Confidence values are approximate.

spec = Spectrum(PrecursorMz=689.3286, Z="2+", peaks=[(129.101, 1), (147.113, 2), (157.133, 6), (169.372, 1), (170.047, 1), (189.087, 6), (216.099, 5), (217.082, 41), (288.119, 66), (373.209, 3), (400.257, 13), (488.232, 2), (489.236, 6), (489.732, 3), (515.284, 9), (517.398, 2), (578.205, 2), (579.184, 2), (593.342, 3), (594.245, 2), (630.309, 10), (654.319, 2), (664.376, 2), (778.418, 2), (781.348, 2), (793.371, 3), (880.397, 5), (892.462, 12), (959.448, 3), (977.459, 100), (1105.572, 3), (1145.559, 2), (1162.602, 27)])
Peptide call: SEAIPSYN(deam)DGPVK (very high, 99%)
Theoretical neutral mass: 1376.6460 Da; Mass error: -2.4 ppm; Bonds covered: 9 of 12; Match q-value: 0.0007; Taxon: Trichoplusia ni; Observed mass: 1376.643 Da
Peak assignments: y1-H2O = 129.101, y1 = 147.113, a2 = 189.087, b2 = 217.082, b3 = 288.119, y4 = 400.257, y9^2 = 489.236, y5 = 515.284, y6 = 630.309, y7 = 793.371, y8 = 880.397, y9-H2O = 959.448, y9 = 977.459

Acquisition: Species listed for the study: Spodoptera frugiperda and Trichoplusia ni. Sample details: strain: High Five; material: cells; extract: tryptic peptides, high pH reversed-phase prefractionated; method: MaxQuant Andromeda peak list, HCD FTMS. Digested with trypsin. Fragment m/z values are singly charged equivalents where a charge could be assigned, and as recorded otherwise.